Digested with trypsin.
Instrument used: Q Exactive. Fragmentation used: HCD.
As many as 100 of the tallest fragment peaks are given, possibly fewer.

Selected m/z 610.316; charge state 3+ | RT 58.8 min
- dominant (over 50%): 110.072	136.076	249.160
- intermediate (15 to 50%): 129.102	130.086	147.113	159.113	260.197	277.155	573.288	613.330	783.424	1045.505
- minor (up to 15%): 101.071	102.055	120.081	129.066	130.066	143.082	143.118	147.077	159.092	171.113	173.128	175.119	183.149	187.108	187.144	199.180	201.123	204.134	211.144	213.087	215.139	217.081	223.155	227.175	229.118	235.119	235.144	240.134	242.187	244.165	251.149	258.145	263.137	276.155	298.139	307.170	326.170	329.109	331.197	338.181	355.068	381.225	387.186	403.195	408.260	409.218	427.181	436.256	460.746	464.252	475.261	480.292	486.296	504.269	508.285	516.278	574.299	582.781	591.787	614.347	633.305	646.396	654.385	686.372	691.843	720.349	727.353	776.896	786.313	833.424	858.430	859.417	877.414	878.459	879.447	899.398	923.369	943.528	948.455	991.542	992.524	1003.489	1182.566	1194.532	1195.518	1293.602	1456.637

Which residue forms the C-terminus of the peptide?
Lysine, K.

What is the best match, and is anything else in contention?
IYVASIHPDLSEEDIK
Chance of being right: 99%
Lower-ranked matches: nothing close

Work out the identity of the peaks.
102.055 = E immonium; 110.072 = H immonium; 129.102 = y1-18; 130.086 = y1-17; 136.076 = Y immonium; 143.118 = internal VA-28; 147.113 = y1; 171.113 = internal VA; 173.128 = internal SI-28; 201.123 = internal SI; 213.087 = internal PD; 217.081 = internal SE; 223.155 = internal IH-28; 229.118 = internal DL; 235.119 = internal HP; 235.144 = internal YV-28; 240.134 = internal VAS-18; 242.187 = y2-18; 249.160 = a2; 251.149 = internal IH; 258.145 = internal VAS; 260.197 = y2; 263.137 = internal YV; 277.155 = b2; 326.170 = internal PDL; 338.181 = internal SIH; 409.218 = internal ASIH; 504.269 = y4; 516.278 = b5-18; 582.781 = y10-18^2; 591.787 = y10^2; 633.305 = y5; 691.843 = y12^2; 720.349 = y6; 776.896 = y14^2; 833.424 = y7; 858.430 = y15^2; 948.455 = y8; 1045.505 = y9; 1182.566 = y10

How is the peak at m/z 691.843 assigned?
mz=691.843; ion=y12^2; description=the last 12 residues (SIHPDLSEEDIK), charge 2+

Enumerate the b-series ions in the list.
b2.

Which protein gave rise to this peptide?
Poly(U)-binding-splicing factor hfp (hfp, Q8T6B9), residues 229 to 244.